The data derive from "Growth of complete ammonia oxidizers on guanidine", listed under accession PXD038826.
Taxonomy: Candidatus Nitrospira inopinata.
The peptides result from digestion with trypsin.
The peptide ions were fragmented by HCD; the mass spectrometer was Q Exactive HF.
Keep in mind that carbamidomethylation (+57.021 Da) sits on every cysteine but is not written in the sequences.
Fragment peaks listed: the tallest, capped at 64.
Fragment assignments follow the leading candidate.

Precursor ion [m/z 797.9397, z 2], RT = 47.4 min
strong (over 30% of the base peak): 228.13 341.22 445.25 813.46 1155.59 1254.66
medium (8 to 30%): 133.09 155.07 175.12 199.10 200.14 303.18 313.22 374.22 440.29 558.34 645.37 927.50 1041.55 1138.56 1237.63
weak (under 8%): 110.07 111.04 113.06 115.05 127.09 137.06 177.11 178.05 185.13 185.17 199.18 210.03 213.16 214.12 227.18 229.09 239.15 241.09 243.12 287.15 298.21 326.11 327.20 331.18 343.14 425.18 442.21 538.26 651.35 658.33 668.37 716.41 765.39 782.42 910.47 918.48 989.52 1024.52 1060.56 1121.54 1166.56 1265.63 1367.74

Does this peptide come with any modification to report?
Yes, this peptide carries carbamylation on the N-terminus.

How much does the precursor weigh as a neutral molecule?
Neutral mass: 1593.865 Da; formula: (m/z − 1.00728) × 2.

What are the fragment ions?
y1 +R at 175.12, y2 +Q at 303.18, y3 +A at 374.22, y4 +A at 445.25, y5 +I at 558.34, y6 +S at 645.37, y7 +A at 716.41, y8 +P at 813.46, y9 +N at 927.50, y10 +N at 1041.55, y11 +N at 1155.59, y12 +V at 1254.66, y13 +I at 1367.74, b1 +(carb)-A at 115.05, b2 +L at 228.13, b3 +I at 341.22, b4 +V at 440.29, b6 +NN at 668.37, b7 +N at 782.42, y9-NH3 at 910.47, y10-NH3 at 1024.52, y11-NH3 at 1138.56, y12-NH3 at 1237.63, b6-NH3 at 651.35, b7-NH3 at 765.39, a2 at 200.14, a3 at 313.22, internal-IA at 185.13, internal-IV-CO at 185.17, internal-LI-CO at 199.18, internal-IV at 213.16, internal-VN at 214.12, internal-LI at 227.18, internal-NN at 229.09, internal-IVN at 327.20, internal-NNN at 343.14, internal-VNNN at 442.21

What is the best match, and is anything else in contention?
(carb)-ALIVNNNPASIAAQR, probability 85%; alternatively none of these, probability 15%

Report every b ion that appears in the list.
b1, b2, b3, b4, b6 and b7.

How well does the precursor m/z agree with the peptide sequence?
Taking 797.9366 as the calculated m/z, the error equals +3.9 ppm.